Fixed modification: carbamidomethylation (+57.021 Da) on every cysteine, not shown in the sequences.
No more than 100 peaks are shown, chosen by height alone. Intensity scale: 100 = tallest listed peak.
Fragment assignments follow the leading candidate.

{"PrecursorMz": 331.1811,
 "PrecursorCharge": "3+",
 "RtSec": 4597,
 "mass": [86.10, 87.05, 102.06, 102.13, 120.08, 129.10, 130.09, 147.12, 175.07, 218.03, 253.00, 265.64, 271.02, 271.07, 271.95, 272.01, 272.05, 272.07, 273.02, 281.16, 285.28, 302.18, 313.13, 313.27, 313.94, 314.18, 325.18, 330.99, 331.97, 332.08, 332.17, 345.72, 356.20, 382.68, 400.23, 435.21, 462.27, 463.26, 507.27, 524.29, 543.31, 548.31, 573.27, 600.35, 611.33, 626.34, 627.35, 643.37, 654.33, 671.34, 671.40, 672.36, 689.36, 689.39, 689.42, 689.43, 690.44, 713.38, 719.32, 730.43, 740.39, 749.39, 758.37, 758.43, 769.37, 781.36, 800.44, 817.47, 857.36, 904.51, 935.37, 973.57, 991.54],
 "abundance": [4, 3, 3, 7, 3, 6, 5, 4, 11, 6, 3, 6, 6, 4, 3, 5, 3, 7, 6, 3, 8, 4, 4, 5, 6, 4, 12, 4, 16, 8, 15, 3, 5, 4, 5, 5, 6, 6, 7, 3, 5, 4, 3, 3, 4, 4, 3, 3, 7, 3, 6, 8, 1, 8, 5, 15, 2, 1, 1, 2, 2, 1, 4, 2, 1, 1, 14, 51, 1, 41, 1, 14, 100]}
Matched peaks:
ion	m/z
y1+ +K	147.12
y4+ +PAF	462.27
y6+ +AR	689.42
y7+ +Q	817.47
y8+ +S	904.51
b2+ +SS	175.07
b5++ +QAR	265.64
y1-H2O+	129.10
y1-NH3+	130.09
y7-NH3+	800.44
precursor-H2O+++	325.18
precursor+	991.54
Imm-F	120.08
Top candidate: SSQARPAFK
Confidence: very strong
Error: -3.2 ppm
Intensity explained: 48%
Cleavages seen: 5 of 8
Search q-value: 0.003
Protein match: Methionine aminopeptidase (map, A0A7Z6SQU5)
Species: Helicobacter pylori
Observed mass: 990.521 Da
Stretches of unproven order: A4-R5, P6-F8

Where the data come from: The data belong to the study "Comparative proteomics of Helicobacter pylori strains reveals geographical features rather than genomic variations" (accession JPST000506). Sample details: organism: Helicobacter pylori. Protein cleavage by trypsin.